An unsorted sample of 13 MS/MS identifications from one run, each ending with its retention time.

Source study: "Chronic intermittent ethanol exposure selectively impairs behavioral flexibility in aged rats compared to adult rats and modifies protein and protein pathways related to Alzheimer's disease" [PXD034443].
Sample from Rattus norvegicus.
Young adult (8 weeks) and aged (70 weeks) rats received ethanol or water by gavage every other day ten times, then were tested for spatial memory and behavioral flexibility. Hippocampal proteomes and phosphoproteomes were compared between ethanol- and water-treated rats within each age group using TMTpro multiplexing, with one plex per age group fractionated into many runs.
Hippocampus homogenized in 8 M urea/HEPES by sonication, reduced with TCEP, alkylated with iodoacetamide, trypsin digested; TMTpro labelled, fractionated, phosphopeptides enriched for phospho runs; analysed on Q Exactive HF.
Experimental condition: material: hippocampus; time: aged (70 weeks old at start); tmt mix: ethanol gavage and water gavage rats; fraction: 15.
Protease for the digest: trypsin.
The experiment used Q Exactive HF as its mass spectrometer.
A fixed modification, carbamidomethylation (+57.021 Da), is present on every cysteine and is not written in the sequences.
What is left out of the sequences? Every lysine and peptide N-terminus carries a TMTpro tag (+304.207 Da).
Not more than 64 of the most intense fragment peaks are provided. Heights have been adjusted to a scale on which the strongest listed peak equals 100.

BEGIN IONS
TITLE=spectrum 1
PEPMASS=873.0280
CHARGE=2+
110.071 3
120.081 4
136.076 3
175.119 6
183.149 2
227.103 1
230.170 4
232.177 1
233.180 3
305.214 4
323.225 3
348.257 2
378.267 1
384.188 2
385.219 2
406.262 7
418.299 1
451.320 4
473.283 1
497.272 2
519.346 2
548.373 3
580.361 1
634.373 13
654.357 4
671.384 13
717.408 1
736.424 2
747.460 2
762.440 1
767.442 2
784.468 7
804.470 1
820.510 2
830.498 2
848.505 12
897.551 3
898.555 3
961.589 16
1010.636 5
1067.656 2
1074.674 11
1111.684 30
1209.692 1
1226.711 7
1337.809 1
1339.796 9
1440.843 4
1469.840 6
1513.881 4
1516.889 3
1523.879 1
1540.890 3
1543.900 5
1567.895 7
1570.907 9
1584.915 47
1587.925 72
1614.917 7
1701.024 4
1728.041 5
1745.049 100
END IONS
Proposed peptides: {"TLDTLLLPTANIR": "firm"}
Fragment annotation: 1745.049: precursor+ | 1111.684: y10+ | 961.589: b6+ | 671.384: y6+ | 634.373: b3+ | 848.505: b5+ | 1074.674: b7+ | 1339.796: y12+ | 1226.711: y11+ | 406.262: b1+ | 784.468: y7+ | 175.119: y1+ | 1010.636: y9+ | 654.357: y6-NH3+ | 305.214: whole tag | 898.555: y8+ M+1 | 897.551: y8+ | 519.346: b2+ | 384.188: int. PTAN | 830.498: b5-H2O+ | 767.442: y7-NH3+ | 497.272: int. PTANI | 820.510: a5+ | 385.219: y3-NH3+ | 378.267: a1+ | 1209.692: y11-NH3+ | 473.283: y4+ | 717.408: b4-H2O+
Elution time: 89.4 minutes

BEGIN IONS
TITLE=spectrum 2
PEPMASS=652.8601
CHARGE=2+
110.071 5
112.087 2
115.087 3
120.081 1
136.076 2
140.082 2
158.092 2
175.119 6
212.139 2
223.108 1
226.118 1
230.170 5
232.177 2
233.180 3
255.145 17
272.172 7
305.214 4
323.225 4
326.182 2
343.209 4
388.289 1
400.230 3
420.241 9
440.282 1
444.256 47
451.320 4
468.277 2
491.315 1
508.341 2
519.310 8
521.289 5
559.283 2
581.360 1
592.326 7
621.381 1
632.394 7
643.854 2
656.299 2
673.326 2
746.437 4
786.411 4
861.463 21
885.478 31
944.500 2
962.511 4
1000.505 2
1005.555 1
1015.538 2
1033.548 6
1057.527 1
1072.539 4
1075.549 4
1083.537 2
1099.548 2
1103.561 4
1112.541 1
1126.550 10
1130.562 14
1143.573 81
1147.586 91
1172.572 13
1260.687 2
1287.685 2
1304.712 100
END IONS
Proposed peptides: {"DVLNDTAPR": "firm"}
Fragment annotation: 1304.712: precursor+ | 444.256: y4+ | 885.478: y8+ | 861.463: b5+ | 255.145: y2-NH3+ | 420.241: b1+ | 519.310: b2+ | 632.394: b3+ | 272.172: y2+ | 1033.548: b7+ | 175.119: y1+ | 962.511: b6+ | 305.214: whole tag | 343.209: y3+ | 746.437: b4+ | 786.411: y7+ | 559.283: y5+ | 944.500: b6-H2O+ | 673.326: y6+ | 326.182: y3-NH3+ | 643.854: precursor-H2O++ | 158.092: y1-NH3+ | 1015.538: b7-H2O+ | 112.087: immonium R-NH3 | 656.299: y6-NH3+ | 491.315: a2+ | 1005.555: a7+
Elution time: 40.6 minutes

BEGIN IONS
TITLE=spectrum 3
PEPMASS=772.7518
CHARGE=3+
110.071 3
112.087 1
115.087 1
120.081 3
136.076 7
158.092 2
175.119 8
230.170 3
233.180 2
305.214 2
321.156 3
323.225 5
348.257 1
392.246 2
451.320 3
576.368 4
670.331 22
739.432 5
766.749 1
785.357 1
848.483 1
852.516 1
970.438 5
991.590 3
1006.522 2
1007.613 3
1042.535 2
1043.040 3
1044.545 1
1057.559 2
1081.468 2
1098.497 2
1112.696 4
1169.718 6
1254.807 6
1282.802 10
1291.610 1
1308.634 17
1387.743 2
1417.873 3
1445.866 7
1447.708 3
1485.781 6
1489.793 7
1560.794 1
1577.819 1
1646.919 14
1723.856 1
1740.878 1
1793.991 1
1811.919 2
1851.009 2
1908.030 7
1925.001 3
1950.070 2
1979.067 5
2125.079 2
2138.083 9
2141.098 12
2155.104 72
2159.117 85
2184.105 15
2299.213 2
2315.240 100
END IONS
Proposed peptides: {"SLAYLRPLQGQDFGGAYR": "firm"}
Fragment annotation: 670.331: y6+ | 1308.634: y12+ | 1646.919: b12+ | 175.119: y1+ | 136.076: immonium Y | 1908.030: b15+ | 739.432: b4+ | 1979.067: b16+ | 970.438: y9+ | 576.368: b3+ | 1447.708: y13-NH3+ | 120.081: immonium F | 991.590: b6-NH3+ | 1925.001: y17+ | 321.156: y2-NH3+ | 1098.497: y10+ | 1811.919: y16+ | 305.214: whole tag | 158.092: y1-NH3+ | 392.246: b1+ | 1081.468: y10-NH3+ | 1851.009: b14+ | 1577.819: y14+ | 785.357: y7+ | 852.516: b5+ | 1560.794: y14-NH3+ | 1723.856: y15-NH3+ | 766.749: precursor-H2O+++ | 1291.610: y12-NH3+ | 112.087: immonium R-NH3 | 1793.991: b13+ | 1740.878: y15+
Elution time: 69.8 minutes

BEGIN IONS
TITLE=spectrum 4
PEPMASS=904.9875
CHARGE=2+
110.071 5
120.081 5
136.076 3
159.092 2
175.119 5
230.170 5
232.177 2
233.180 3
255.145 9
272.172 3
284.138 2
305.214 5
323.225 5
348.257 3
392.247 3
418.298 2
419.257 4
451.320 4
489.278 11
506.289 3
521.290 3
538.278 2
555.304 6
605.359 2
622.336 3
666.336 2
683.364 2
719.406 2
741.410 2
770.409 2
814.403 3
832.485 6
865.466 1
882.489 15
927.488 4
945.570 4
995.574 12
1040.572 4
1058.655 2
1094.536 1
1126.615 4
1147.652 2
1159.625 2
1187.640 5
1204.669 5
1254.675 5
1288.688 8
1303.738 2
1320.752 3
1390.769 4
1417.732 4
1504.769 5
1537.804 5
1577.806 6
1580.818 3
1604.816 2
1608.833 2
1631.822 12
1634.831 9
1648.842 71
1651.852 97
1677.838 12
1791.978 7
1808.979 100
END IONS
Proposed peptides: {"SETFLLMQPWPR": "firm"}
Fragment annotation: 1808.979: precursor+ | 882.489: b5+ | 995.574: b6+ | 255.145: y2-NH3+ | 1288.688: y10+ | 555.304: y4+ | 175.119: y1+ | 120.081: immonium F | 305.214: whole tag | 1537.804: b10+ | 1254.675: b8+ | 1187.640: y9+ | 1126.615: b7+ | 927.488: y7+ | 1040.572: y8+ | 1417.732: y11+ | 814.403: y6+ | 392.247: b1+ | 272.172: y2+ | 622.336: b3+ | 521.290: b2+ | 538.278: y4-NH3+ | 683.364: y5+ | 159.092: immonium W | 666.336: y5-NH3+
Elution time: 90.1 minutes

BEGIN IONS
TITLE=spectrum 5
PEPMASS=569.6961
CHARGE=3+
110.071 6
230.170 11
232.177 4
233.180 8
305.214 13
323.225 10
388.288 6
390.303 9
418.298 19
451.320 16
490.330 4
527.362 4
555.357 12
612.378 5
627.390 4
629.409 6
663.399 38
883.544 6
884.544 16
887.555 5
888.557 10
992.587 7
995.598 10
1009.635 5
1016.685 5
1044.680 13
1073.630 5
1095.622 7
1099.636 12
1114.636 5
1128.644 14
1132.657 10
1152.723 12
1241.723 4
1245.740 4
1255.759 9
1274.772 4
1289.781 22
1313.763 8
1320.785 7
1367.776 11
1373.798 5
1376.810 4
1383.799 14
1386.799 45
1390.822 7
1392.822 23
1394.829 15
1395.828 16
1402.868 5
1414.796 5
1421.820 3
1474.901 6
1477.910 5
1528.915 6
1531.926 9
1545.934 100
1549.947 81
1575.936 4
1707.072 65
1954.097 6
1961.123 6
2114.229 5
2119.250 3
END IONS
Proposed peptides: {"LHGKPDK": "firm"}
Fragment annotation: 1707.072: precursor+ | 663.399: y3+ | 1289.781: y6+ | 418.298: b1+ | 451.320: y1+ | 1044.680: b4+ | 305.214: whole tag | 1152.723: y5+ | 555.357: b2+ | 390.303: a1+ | 110.071: immonium H | 1016.685: a4+ | 612.378: b3+ | 527.362: a2+
Elution time: 29.5 minutes

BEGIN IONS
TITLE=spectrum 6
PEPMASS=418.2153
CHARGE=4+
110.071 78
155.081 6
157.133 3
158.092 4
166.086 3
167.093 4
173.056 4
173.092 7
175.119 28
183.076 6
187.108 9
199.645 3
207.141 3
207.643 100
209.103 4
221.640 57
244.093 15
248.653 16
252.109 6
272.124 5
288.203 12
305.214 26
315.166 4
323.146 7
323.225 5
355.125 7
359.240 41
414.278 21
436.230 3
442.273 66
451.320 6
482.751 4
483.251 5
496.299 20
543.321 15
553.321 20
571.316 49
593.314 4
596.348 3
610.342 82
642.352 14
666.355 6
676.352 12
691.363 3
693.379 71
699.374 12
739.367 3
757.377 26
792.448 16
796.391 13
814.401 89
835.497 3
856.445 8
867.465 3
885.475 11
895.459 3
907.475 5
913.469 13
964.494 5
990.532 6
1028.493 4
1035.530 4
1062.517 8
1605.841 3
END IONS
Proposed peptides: {"HEAGDVM(ox)GGHAIR": "firm"}
Fragment annotation: 814.401: b5+ | 610.342: y6+ | 110.071: immonium H | 693.379: y7-CH4SO+ | 442.273: b1+ | 221.640: b1++ | 571.316: b2+ | 359.240: y3+ | 175.119: y1+ | 305.214: whole tag | 757.377: y7+ | 414.278: a1+ | 553.321: y5+ | 496.299: y4+ | 792.448: y8-CH4SO+ | 248.653: y4++ | 244.093: int. AGD | 543.321: a2+ | 642.352: b3+ | 913.469: b6+ | 796.391: b5-H2O+ | 288.203: y2+ | 699.374: b4+ | 885.475: a6+ | 856.445: y8+ | 323.146: int. GGHA | 252.109: int. GGH | 907.475: y9-CH4SO+ | 964.494: y10-CH4SO+ | 272.124: int. GDV | 158.092: y1-NH3+ | 593.314: y6-NH3+ | 209.103: int. HA | 173.056: int. GD | 1035.530: y11-CH4SO+ | 1028.493: y10+ | 739.367: b12-H2O++ | 895.459: b6-H2O+
Elution time: 25.9 minutes

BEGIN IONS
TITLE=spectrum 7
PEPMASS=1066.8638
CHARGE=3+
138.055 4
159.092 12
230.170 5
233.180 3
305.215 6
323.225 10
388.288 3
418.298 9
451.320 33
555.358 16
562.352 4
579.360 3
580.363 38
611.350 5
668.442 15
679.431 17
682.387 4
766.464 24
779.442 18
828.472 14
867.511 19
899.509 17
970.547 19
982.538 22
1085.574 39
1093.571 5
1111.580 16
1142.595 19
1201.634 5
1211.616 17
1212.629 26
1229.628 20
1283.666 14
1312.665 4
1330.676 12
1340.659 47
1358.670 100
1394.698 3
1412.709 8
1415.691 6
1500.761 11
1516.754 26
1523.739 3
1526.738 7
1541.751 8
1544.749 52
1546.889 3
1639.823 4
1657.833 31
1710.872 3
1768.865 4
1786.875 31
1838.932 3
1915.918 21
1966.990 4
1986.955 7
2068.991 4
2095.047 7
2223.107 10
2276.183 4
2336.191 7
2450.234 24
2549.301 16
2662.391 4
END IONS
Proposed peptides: {"LHICAADGSEWLEEATEDTSVEK": "firm"}
Fragment annotation: 1358.670: b10+ | 1544.749: b11+ | 1340.659: b10-H2O+ | 1085.574: b7+ | 580.363: y2+ | 451.320: y1+ | 1657.833: b12+ | 1786.875: b13+ | 1212.629: y8+ | 1516.754: a11+ | 766.464: y4+ | 982.538: y6+ | 1915.918: b14+ | 1229.628: b9+ | 867.511: y5+ | 1142.595: b8+ | 970.547: b6+ | 1211.616: b9-H2O+ | 679.431: y3+ | 899.509: b5+ | 1111.580: y7+ | 555.358: b2+ | 668.442: b3+ | 1283.666: y9+ | 828.472: b4+ | 159.092: immonium W | 1330.676: a10+ | 418.298: b1+ | 1412.709: y10+ | 1541.751: y11+ | 1526.738: b11-H2O+ | 1986.955: b15+ | 305.215: whole tag | 1201.634: a9+ | 1093.571: y7-H2O+ | 1639.823: b12-H2O+ | 562.352: y2-H2O+ | 1768.865: b13-H2O+ | 1523.739: y11-H2O+ | 1394.698: y10-H2O+
Elution time: 82.5 minutes

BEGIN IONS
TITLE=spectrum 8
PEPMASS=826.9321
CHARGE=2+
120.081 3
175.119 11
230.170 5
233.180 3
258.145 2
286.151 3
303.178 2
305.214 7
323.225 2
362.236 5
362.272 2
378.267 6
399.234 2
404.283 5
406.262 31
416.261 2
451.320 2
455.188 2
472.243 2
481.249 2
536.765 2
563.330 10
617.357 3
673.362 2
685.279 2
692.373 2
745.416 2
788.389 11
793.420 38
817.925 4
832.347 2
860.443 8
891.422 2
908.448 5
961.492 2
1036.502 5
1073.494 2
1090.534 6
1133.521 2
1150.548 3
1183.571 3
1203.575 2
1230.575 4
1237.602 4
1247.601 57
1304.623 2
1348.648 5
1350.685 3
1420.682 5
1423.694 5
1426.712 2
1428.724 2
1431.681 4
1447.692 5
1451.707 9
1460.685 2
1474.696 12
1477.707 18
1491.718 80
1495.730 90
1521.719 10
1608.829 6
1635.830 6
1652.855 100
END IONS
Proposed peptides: {"TPNQDTEFLQR": "firm"}
Fragment annotation: 1652.855: precursor+ | 1247.601: y10+ | 793.420: y6+ | 406.262: b1+ | 175.119: y1+ | 563.330: y4+ | 860.443: b5+ | 305.214: whole tag | 378.267: a1+ | 1090.534: b7+ | 908.448: y7+ | 1036.502: y8+ | 1237.602: b8+ | 1230.575: y10-NH3+ | 817.925: precursor-H2O++ | 1150.548: y9+ | 286.151: y2-NH3+ | 120.081: immonium F | 617.357: b3+ | 1350.685: b9+ | 745.416: b4+ | 692.373: y5+ | 455.188: int. PNQD | 1133.521: y9-NH3+ | 685.279: int. PNQDTE | 303.178: y2+ | 416.261: y3+ | 961.492: b6+ | 891.422: y7-NH3+ | 399.234: y3-NH3+
Elution time: 47.3 minutes

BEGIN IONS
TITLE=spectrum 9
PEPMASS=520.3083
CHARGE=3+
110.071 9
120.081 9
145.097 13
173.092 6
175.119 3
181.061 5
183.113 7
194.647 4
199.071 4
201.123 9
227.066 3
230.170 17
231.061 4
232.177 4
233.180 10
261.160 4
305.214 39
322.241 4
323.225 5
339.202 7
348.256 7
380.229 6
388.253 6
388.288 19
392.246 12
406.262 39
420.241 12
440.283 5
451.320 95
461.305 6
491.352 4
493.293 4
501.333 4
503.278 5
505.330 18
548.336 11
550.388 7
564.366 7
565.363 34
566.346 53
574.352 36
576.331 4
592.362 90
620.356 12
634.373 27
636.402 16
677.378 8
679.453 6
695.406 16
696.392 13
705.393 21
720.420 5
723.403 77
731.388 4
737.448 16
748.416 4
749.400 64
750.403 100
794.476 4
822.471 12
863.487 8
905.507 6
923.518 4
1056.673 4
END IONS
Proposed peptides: {"SLSMVTANK": "firm"}
Fragment annotation: 451.320: y1+ | 592.362: b3+ | 723.403: b4+ | 305.214: whole tag | 574.352: b3-H2O+ | 565.363: y2+ | 705.393: b4-H2O+ | 505.330: b2+ | 695.406: a4+ | 636.402: y3+ | 737.448: y4+ | 145.097: int. TA-CO | 822.471: b5+ | 392.246: b1+ | 548.336: y2-NH3+ | 201.123: int. LS | 564.366: a3+ | 183.113: int. LS-H2O | 173.092: int. TA | 905.507: b6-H2O+ | 720.420: y4-NH3+ | 923.518: b6+ | 794.476: a5+
Elution time: 56.7 minutes

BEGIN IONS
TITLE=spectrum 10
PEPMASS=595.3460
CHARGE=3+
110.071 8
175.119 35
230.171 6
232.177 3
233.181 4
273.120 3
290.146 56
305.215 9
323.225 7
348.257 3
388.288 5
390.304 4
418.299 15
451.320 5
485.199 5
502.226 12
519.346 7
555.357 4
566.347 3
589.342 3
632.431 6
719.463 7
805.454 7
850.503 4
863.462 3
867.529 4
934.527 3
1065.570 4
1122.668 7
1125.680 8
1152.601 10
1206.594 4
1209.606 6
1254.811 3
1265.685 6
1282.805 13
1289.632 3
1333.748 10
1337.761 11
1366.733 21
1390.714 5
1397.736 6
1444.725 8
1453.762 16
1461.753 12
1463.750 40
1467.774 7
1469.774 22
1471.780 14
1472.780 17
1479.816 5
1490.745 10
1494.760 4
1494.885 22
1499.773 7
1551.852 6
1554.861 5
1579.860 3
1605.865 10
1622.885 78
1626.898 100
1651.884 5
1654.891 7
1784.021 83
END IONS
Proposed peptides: {"LTLSMKPDDR": "firm"}
Fragment annotation: 1784.021: precursor+ | 290.146: y2+ | 175.119: y1+ | 1494.885: b8+ | 1366.733: y9+ | 418.299: b1+ | 1282.805: b6+ | 502.226: y4+ | 1152.601: y7+ | 305.215: whole tag | 805.454: b9++ | 719.463: b4+ | 519.346: b2+ | 1265.685: y8+ | 632.431: b3+ | 485.199: y4-NH3+ | 390.304: a1+ | 1065.570: y6+ | 850.503: b5+ | 934.527: y5+ | 1254.811: a6+ | 273.120: y2-NH3+ | 589.342: precursor-H2O+++
Elution time: 55.7 minutes

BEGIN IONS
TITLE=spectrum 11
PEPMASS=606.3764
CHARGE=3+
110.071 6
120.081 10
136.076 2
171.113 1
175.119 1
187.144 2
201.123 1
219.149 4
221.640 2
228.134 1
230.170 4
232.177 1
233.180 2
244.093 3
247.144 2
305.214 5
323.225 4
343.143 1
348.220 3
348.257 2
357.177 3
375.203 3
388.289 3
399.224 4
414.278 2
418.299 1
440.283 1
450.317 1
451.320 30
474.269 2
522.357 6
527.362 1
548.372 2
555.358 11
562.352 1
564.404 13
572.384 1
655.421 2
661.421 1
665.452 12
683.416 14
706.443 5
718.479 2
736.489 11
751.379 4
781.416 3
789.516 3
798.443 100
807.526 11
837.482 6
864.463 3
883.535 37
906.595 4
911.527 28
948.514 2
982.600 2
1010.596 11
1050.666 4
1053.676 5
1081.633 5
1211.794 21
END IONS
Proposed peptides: {"HIQDIVAATLK": "firm"}
Fragment annotation: 798.443: b4+ | 883.535: a5+ | 451.320: y1+ | 911.527: b5+ | 683.416: b3+ | 564.404: y2+ | 665.452: y3+ | 807.526: y5+ | 555.358: b2+ | 1010.596: b6+ | 736.489: y4+ | 110.071: immonium H | 1081.633: b7+ | 305.214: whole tag | 906.595: y6+ | 399.224: int. DIVA | 244.093: int. QD | 781.416: b4-NH3+ | 357.177: int. IQD | 789.516: y5-H2O+ | 982.600: a6+ | 655.421: a3+ | 718.479: y4-H2O+ | 414.278: a1+ | 221.640: b1++ | 527.362: a2+ | 171.113: int. VA
Elution time: 69.9 minutes

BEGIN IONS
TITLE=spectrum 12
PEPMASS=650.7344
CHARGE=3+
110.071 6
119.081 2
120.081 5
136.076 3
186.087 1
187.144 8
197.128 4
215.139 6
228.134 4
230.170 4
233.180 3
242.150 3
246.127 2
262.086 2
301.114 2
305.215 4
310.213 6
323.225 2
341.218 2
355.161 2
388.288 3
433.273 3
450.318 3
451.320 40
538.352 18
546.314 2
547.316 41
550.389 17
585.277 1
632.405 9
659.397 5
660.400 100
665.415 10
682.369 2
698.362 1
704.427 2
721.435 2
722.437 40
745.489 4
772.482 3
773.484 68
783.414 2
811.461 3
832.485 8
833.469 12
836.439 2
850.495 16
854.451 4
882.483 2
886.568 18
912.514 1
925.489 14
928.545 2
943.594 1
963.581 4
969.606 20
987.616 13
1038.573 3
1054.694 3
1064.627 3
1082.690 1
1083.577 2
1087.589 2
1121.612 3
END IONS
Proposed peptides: {"GANLLLTLQGDVK": "firm"}
Fragment annotation: 660.400: b4+ | 773.484: b5+ | 547.316: b3+ | 451.320: y1+ | 722.437: y4+ | 969.606: b7-H2O+ | 886.568: b6+ | 550.389: y2+ | 850.495: y5+ | 987.616: b7+ | 833.469: y5-NH3+ | 665.415: y3+ | 632.405: a4+ | 832.485: y5-H2O+ | 187.144: int. LT-CO | 215.139: int. LT | 197.128: int. LT-H2O | 963.581: y6+ | 305.215: whole tag | 745.489: a5+ | 228.134: int. NL | 1064.627: y7+ | 242.150: int. LQ | 433.273: b2+ | 301.114: int. QGD | 341.218: int. NLL | 704.427: y4-H2O+ | 186.087: int. AN | 1082.690: b8-H2O+
Elution time: 87.5 minutes

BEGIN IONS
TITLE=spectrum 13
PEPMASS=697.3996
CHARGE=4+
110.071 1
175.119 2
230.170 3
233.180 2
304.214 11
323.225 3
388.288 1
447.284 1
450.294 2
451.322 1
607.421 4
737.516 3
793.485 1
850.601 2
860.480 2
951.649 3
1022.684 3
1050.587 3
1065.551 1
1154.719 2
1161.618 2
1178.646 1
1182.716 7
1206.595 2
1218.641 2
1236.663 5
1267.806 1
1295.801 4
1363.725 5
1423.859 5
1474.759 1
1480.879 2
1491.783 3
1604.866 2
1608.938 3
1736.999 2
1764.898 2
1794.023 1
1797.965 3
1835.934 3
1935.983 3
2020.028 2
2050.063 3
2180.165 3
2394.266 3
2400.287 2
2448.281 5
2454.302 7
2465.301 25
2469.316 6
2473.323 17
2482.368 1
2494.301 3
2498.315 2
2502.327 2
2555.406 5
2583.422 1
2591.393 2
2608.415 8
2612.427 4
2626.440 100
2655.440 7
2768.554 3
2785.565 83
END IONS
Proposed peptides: {"KLTACLQGQQGAEADKR": "firm"}
Fragment annotation: 304.214: y2++ | 1182.716: b5+ | 1363.725: y10+ | 1423.859: b7+ | 1295.801: b6+ | 607.421: y2+ | 1491.783: y11+ | 1608.938: b9+ | 1050.587: y7+ | 2050.063: y16+ | 2180.165: b15+ | 737.516: b1+ | 1022.684: b4+ | 1835.934: y14+ | 951.649: b3+ | 1764.898: y13+ | 1480.879: b8+ | 1161.618: y8-NH3+ | 175.119: y1+ | 1604.866: y12+ | 850.601: b2+ | 1736.999: b10+ | 1154.719: a5+ | 793.485: y4+ | 1474.759: y11-NH3+ | 1794.023: b11+ | 1178.646: y8+ | 1267.806: a6+
Elution time: 40.8 minutes